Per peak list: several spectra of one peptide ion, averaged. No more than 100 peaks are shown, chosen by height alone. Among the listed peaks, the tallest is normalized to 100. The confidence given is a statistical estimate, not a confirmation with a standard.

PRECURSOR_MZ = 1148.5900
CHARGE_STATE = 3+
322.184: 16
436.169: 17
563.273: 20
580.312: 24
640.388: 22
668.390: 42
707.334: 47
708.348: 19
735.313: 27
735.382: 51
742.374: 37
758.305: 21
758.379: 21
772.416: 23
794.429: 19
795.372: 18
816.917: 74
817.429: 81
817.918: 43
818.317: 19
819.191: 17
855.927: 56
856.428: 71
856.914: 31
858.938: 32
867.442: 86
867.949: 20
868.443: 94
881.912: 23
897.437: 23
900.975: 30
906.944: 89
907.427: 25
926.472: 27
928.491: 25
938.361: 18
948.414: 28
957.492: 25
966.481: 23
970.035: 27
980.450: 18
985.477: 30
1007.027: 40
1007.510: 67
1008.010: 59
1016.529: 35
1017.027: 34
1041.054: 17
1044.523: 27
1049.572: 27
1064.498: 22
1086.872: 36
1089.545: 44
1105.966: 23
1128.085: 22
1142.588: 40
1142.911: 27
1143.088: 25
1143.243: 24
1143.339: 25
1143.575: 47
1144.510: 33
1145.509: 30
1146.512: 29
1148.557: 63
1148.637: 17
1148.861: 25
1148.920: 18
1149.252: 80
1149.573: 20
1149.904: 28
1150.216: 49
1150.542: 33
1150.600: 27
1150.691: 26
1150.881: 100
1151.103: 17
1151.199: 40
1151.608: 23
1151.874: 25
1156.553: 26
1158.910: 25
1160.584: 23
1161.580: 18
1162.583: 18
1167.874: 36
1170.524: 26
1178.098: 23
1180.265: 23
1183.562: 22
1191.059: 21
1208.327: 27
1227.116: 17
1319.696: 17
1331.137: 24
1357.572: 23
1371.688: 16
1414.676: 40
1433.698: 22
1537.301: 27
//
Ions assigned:
- 322.184: y2 +FR
- 742.374: y6
- 856.428: y7 +N
- 1144.510: y9 +C[Carbamidomethyl]Q
- 707.334: y12(2+) +GLV
- 855.927: y15(2+) +PTV
- 1142.588: y20(2+)
- 1178.098: y21(2+) +A
- 668.390: b6
- 926.472: b8 +EE
- 1089.545: b9 +Y
- 1160.584: b10 +A
- 966.481: y8-H2O
- 897.437: y16-H2O(2+)
- 640.388: a6
- 1143.088: y20(2+) 13C
- 1143.575: y20(2+) 13C2
- 1145.509: y9 13C
- 1146.512: y9 13C2
- 1161.580: b10 13C
- 1162.583: b10 13C2
Best hit: VLIDNIEEYAPIVYTPTVGLVC[Carbamidomethyl]QNYSGLFR, fairly confident
Elemental formula: C158H243N37O47S
Intensity explained: 21%
Bond coverage: 10 of 29
Order not shown by the fragments: V1-I6, P11-T15, P16-V18, G19-V21, C22-Q23, Y25-L28, F29-R30

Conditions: Origin (species): Zea mays. Precursor fragmentation: CID.